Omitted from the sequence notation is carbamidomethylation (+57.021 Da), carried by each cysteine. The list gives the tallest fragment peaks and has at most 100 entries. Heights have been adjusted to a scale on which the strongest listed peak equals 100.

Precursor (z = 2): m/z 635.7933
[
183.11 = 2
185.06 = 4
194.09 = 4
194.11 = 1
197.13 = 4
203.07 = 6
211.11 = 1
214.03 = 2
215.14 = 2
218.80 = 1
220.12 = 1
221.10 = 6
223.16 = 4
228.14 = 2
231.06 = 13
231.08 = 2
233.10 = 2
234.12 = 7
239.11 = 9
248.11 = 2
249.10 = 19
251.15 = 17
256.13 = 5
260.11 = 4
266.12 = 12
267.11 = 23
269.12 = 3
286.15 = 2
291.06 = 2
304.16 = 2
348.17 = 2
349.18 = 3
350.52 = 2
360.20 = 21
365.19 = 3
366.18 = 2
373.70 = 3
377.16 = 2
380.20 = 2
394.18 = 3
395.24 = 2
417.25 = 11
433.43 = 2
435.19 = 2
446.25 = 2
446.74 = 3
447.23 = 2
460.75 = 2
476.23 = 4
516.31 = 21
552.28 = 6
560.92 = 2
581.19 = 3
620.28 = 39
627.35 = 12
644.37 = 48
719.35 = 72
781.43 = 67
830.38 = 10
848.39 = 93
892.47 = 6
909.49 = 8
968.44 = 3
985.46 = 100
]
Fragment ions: 304.16 y2, 417.25 y3, 516.31 y4, 644.37 y5, 781.43 y6, 909.49 y7, 231.06 b2, 286.15 y2-H2O, 627.35 y5-NH3, 892.47 y7-NH3, 446.25 y7-H2O²⁺, 446.74 y7-NH3²⁺, 203.07 a2, 365.19 internal HQV
Best match: DDMQHQVLER
Assignment confidence: secure
Formula: C51H83N17O19S
Calculated mass: 1269.5772 Da
Bonds covered: 7 of 9
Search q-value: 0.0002
From protein: Dedicator of cytokinesis protein 2 (DOCK2, Q92608)
Species: Homo sapiens
Measured neutral mass: 1269.572 Da
Residues the ladder does not order: E9-R10

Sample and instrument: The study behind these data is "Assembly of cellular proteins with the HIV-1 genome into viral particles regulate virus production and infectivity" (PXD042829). This sample is of Homo sapiens origin. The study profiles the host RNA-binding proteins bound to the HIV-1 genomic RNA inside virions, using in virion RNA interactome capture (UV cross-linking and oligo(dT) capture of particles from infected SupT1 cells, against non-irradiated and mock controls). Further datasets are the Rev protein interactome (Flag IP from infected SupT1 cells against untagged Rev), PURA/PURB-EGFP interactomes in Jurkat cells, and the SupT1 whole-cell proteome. Conditions of this sample: strain: SupT1; material: whole-cell lysate; dataset: whole-cell proteome. Peptides were generated by digestion with trypsin. The experiment used Q Exactive as its mass spectrometer. These are deconvoluted peaks, so an ion of higher charge, the precursor included, can appear at its 1+ m/z.